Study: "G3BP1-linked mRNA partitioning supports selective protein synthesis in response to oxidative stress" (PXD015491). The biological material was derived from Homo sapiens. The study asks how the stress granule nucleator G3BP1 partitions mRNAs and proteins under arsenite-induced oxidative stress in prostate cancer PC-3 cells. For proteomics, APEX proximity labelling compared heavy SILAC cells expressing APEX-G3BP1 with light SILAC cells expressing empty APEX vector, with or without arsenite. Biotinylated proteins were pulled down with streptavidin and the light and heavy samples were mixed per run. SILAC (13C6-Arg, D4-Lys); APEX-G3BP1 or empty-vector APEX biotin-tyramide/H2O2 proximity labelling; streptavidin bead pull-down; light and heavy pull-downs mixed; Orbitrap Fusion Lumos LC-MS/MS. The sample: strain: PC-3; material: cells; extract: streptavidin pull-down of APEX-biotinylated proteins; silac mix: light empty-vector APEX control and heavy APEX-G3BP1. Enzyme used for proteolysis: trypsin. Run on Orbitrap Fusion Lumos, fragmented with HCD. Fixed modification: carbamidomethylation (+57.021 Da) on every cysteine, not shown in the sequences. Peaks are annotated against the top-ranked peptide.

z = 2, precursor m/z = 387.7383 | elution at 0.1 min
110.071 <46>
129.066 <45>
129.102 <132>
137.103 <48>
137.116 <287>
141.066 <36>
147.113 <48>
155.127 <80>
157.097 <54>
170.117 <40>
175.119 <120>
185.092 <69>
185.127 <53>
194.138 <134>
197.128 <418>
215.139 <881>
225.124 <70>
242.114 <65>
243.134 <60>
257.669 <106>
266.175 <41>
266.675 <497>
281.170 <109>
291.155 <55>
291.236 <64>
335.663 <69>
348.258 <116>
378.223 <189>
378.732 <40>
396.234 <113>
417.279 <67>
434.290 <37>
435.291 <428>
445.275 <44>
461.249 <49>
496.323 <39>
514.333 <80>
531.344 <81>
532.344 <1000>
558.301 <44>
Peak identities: 155.127 = y1, 291.236 = y2, 348.258 = y3, 435.291 = y4, 532.344 = y5, 266.675 = y5(2+), 243.134 = b2, 137.116 = y1-H2O, 417.279 = y4-H2O, 514.333 = y5-H2O, 257.669 = y5-H2O(2+), 225.124 = b2-H2O, 215.139 = a2, 378.732 = precursor-H2O(2+), 157.097 = int. PS-CO, 185.092 = int. PS, 194.138 = int. GK[+8.0142], 242.114 = int. PSG, 281.170 = int. SGK[+8.0142], 378.223 = int. PSGK[+8.0142]
Candidate peptides: {"ELPSGK[+8.0142]K[+8.0142]": "almost certain"}
Molecular formula: C21[13C]12H59N5[15N]4O11
Calculated mass: 773.4618 Da
Mass error: +0.3 ppm
Bonds covered: 5 of 6
Residues whose order the peaks leave open: E1-L2